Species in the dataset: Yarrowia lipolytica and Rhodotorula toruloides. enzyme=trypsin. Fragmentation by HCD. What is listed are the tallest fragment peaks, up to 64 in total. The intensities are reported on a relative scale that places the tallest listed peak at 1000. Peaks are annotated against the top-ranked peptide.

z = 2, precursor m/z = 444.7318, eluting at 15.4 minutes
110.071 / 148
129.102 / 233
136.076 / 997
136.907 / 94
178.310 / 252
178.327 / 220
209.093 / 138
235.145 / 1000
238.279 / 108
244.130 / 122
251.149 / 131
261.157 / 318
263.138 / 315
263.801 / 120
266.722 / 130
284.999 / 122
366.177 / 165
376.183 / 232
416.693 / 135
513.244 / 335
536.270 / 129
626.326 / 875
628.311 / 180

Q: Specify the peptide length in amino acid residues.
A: A total of 7 residues.

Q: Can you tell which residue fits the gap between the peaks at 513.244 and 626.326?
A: The gap is 113.082, which matches leucine or isoleucine (L/I), residue mass 113.084.

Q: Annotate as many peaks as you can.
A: 110.071 = immonium H, 129.102 = y1-H2O, 136.076 = immonium Y, 235.145 = a2, 244.130 = y2-NH3, 251.149 = int(LH), 261.157 = y2, 263.138 = b2, 366.177 = int(LHD), 376.183 = y3, 513.244 = y4, 626.326 = y5, 628.311 = b5

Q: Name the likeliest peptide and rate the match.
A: YVLHDNK (very strong, 98%)

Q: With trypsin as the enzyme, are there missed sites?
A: Missed cleavages: none.

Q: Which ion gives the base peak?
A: It is a2 at m/z 235.145: the first 2 residues (YV), charge 1+, minus CO.